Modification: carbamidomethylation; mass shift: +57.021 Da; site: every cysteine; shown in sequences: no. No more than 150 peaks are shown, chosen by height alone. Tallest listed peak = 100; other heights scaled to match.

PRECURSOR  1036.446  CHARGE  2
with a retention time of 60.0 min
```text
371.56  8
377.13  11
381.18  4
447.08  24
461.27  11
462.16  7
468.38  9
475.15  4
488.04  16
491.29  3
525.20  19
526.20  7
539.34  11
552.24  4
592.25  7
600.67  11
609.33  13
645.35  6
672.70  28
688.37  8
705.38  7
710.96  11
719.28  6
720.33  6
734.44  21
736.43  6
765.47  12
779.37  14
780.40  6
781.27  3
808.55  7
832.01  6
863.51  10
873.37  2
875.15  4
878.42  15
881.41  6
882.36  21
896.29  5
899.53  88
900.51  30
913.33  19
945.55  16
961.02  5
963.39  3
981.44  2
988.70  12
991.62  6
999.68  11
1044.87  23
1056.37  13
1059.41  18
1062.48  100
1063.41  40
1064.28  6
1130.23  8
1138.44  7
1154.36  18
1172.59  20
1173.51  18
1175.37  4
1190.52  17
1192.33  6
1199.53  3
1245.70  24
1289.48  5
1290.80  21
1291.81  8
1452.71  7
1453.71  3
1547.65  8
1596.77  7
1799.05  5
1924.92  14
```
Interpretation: ICDTEYVQYPNYCAFK via the M+1 peak [90%]
Elemental formula: C93H131N21O29S2
Precursor neutral mass: 2070.877 Da (M+1 peak)
Order taken from the database: I1-E5, P10-N11, C13-F15
Peak identities: y8 1062.48, y7 899.53, y8 iso1 1063.41, y7 iso1 900.51, y7-NH3 882.36, b9 1172.59, y4 525.20, b9-H2O 1154.36, b9 iso1 1173.51, y9 1190.52, b15 1924.92, b7-H2O 863.51, y5 688.37, y11 1452.71, y4 iso1 526.20, b8-H2O 991.62, y10++ 645.35, y10 1289.48, y11 iso1 1453.71, a8 981.44

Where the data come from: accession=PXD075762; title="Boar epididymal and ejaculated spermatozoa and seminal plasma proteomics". Taxon: Sus scrofa domesticus. Recorded for this sample: strain: Pietrain; material: epididymal spermatozoa; health: mature fertile; fraction: gel band 20; extract: SDS extraction, SDS-PAGE in-gel tryptic digest. Protein digestion was performed with trypsin. Recorded with CID fragmentation (instrument: LTQ Orbitrap Velos). Fragment tolerance: 0.5 m/z.